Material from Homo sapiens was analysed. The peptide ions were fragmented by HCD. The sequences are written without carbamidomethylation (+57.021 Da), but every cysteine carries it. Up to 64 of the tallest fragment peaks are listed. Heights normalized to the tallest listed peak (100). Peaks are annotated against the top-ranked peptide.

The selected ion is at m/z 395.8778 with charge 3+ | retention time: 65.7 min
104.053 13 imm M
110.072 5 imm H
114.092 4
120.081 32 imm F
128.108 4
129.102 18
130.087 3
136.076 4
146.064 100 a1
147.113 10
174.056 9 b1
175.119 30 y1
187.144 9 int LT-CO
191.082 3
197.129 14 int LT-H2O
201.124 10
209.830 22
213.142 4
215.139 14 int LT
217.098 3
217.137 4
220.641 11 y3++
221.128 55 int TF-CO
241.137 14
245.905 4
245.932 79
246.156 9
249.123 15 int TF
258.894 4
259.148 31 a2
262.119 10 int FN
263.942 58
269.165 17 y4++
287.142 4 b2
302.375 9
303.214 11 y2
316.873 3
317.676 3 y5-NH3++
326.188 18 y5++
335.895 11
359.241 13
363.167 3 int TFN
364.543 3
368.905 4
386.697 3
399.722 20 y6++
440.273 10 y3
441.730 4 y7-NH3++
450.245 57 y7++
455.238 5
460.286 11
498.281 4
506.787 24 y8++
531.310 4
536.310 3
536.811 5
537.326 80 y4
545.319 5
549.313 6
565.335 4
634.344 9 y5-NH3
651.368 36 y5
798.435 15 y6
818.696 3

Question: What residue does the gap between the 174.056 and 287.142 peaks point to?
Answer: The gap amounts to 113.086; the matching residue is leucine or isoleucine (L/I) at residue mass 113.084.

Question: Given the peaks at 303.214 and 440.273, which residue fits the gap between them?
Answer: Between the peaks lies a gap of 137.059, matching histidine (H), for which the residue mass is 137.059.

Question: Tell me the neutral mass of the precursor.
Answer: M = (m/z − 1.00728) × 3 = 1184.612 Da.

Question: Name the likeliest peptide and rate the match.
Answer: [Acetyl]-MLTFNPHKR (99%)

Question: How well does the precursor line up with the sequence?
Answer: The theoretical value, m/z 395.8781, yields a relative error of -0.7 ppm.

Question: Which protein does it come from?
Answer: Cyclin-dependent kinase 4 (CDK4, P11802), residues 275 to 283; the same sequence is also encoded elsewhere (other genes: 1).

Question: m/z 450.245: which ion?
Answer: m/z 450.245 is identified as y7++, representing the last 7 residues (TFNPHKR), charge 2+.

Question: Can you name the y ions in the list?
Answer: y1, y2, y3, y4, y5, y6, y7 and y8.